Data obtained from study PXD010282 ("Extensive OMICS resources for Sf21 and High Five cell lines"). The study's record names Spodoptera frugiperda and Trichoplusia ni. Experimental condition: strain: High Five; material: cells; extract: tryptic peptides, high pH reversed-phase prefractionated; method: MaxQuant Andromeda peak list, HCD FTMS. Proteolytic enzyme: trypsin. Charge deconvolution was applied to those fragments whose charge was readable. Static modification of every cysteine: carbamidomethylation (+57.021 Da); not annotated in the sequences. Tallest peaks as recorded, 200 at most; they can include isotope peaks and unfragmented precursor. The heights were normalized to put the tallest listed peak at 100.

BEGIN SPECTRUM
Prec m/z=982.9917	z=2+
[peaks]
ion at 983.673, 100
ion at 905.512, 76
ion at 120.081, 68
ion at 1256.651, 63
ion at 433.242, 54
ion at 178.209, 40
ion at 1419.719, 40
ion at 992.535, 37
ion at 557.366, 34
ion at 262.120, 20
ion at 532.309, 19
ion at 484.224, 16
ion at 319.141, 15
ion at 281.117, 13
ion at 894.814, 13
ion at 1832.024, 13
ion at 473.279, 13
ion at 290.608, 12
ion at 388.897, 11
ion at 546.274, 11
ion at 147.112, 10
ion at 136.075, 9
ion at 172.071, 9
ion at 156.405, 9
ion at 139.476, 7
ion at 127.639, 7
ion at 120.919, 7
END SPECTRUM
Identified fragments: 120.081 (imm. F), 136.075 (imm. Y), 147.112 (y1), 172.071 (int. NG), 262.120 (b2), 319.141 (b3), 433.242 (y4), 473.279 (int. PYLV), 532.309 (y5), 546.274 (b5), 905.512 (y8), 992.535 (y9), 1256.651 (y11), 1419.719 (y12)
Likeliest peptide: FNGNLYTYSPYLVASQK
P(correct): 99%
Modifications: none; Elemental formula: C92H133N21O27; Precursor mass error: +0.4 ppm; Bond coverage: 9 of 16; From protein: Dolichyl-diphosphooligosaccharide--protein glycosyltransferase subunit 1 (LOC113496782, A0A7E5VU81); Protein positions: 158-174; Species: Trichoplusia ni; Neutral mass: 1963.969 Da